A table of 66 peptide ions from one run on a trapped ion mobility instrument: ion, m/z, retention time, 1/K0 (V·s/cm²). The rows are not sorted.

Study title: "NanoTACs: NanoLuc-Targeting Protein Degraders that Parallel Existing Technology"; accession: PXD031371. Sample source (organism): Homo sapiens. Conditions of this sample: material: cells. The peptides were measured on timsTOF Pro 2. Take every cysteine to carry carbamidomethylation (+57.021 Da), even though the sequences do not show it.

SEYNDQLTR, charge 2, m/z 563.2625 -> 1/K0 0.862, RT 39.0 min
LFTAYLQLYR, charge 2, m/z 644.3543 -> 1/K0 0.938, RT 95.5 min
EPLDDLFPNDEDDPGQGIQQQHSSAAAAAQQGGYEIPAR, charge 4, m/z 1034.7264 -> 1/K0 1.155, RT 92.1 min
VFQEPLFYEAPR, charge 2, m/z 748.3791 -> 1/K0 1.005, RT 86.8 min
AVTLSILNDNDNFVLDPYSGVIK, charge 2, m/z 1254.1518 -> 1/K0 1.294, RT 109.4 min
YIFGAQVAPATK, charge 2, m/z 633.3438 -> 1/K0 0.918, RT 66.3 min
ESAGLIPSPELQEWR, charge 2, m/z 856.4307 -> 1/K0 1.055, RT 92.6 min
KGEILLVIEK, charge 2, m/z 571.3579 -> 1/K0 0.886, RT 64.6 min
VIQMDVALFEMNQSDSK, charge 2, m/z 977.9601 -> 1/K0 1.118, RT 97.5 min
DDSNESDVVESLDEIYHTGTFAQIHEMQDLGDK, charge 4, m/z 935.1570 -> 1/K0 0.938, RT 106.5 min
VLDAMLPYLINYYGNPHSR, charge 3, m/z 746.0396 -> 1/K0 0.966, RT 104.2 min
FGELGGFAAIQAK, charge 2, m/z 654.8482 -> 1/K0 0.966, RT 84.2 min
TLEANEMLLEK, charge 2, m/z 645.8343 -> 1/K0 0.929, RT 69.5 min
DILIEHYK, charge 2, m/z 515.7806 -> 1/K0 0.841, RT 53.6 min
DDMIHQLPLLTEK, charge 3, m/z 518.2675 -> 1/K0 0.774, RT 89.0 min
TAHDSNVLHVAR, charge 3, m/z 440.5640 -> 1/K0 0.764, RT 33.9 min
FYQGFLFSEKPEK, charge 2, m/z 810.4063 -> 1/K0 1.079, RT 77.5 min
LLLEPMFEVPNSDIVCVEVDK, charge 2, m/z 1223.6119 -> 1/K0 1.282, RT 109.3 min
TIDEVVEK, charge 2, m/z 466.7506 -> 1/K0 0.776, RT 41.3 min
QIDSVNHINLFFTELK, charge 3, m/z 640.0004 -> 1/K0 0.853, RT 97.3 min
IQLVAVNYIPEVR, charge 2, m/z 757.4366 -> 1/K0 1.024, RT 95.6 min
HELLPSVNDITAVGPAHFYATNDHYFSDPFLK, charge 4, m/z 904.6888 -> 1/K0 1.063, RT 105.0 min
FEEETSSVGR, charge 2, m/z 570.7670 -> 1/K0 0.853, RT 38.7 min
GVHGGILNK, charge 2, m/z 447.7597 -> 1/K0 0.782, RT 33.7 min
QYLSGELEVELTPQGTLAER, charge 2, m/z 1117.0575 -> 1/K0 1.211, RT 94.7 min
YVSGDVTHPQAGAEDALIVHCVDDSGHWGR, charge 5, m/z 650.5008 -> 1/K0 0.902, RT 80.1 min
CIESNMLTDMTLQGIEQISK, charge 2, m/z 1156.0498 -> 1/K0 1.222, RT 107.9 min
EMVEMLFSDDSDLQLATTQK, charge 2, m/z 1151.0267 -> 1/K0 1.248, RT 102.3 min
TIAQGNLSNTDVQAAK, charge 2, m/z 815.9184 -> 1/K0 1.026, RT 49.4 min
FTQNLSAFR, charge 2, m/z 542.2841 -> 1/K0 0.849, RT 59.8 min
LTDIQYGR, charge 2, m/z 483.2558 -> 1/K0 0.796, RT 44.0 min
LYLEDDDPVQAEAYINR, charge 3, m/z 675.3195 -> 1/K0 0.895, RT 90.5 min
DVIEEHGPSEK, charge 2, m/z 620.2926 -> 1/K0 0.880, RT 36.2 min
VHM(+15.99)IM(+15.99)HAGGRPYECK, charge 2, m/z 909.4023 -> 1/K0 1.066, RT 76.9 min
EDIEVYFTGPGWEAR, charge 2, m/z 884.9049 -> 1/K0 1.083, RT 96.7 min
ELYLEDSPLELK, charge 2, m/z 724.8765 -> 1/K0 0.994, RT 92.0 min
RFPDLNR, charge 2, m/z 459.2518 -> 1/K0 0.795, RT 42.6 min
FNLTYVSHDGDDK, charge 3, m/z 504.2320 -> 1/K0 0.786, RT 56.2 min
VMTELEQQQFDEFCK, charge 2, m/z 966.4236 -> 1/K0 1.093, RT 82.7 min
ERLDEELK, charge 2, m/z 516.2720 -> 1/K0 0.846, RT 39.2 min
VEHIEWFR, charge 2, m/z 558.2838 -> 1/K0 0.878, RT 63.2 min
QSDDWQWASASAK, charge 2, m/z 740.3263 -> 1/K0 0.967, RT 63.1 min
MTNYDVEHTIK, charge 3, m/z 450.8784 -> 1/K0 0.749, RT 47.0 min
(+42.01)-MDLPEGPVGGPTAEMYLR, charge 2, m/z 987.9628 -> 1/K0 1.114, RT 96.5 min
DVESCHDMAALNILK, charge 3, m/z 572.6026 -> 1/K0 0.780, RT 81.4 min
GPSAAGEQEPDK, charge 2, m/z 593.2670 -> 1/K0 0.845, RT 12.0 min
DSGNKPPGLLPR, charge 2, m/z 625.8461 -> 1/K0 0.903, RT 46.7 min
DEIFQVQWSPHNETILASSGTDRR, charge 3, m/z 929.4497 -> 1/K0 1.075, RT 88.9 min
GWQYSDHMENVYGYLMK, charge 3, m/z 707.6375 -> 1/K0 0.864, RT 92.8 min
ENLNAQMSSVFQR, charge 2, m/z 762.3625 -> 1/K0 1.001, RT 75.0 min
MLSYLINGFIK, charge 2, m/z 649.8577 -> 1/K0 0.930, RT 100.1 min
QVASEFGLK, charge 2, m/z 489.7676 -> 1/K0 0.815, RT 54.0 min
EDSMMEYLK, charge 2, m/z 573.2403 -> 1/K0 0.876, RT 73.2 min
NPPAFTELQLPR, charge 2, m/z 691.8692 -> 1/K0 0.957, RT 86.6 min
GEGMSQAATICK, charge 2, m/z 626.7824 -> 1/K0 0.905, RT 41.3 min
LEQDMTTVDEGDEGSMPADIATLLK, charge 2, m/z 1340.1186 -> 1/K0 1.319, RT 104.4 min
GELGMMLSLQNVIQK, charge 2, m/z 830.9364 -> 1/K0 1.070, RT 101.5 min
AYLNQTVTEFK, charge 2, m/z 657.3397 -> 1/K0 0.932, RT 67.1 min
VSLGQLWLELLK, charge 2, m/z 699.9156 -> 1/K0 0.986, RT 115.3 min
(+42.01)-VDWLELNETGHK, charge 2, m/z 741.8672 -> 1/K0 1.016, RT 62.8 min
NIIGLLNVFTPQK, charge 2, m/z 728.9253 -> 1/K0 0.979, RT 107.2 min
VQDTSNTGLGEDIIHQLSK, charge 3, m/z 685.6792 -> 1/K0 0.903, RT 85.5 min
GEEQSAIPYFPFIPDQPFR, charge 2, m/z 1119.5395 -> 1/K0 1.199, RT 110.1 min
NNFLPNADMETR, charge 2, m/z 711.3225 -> 1/K0 0.961, RT 66.9 min
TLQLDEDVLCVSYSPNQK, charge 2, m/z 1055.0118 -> 1/K0 1.161, RT 92.0 min
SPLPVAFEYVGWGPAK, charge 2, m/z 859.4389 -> 1/K0 1.063, RT 102.0 min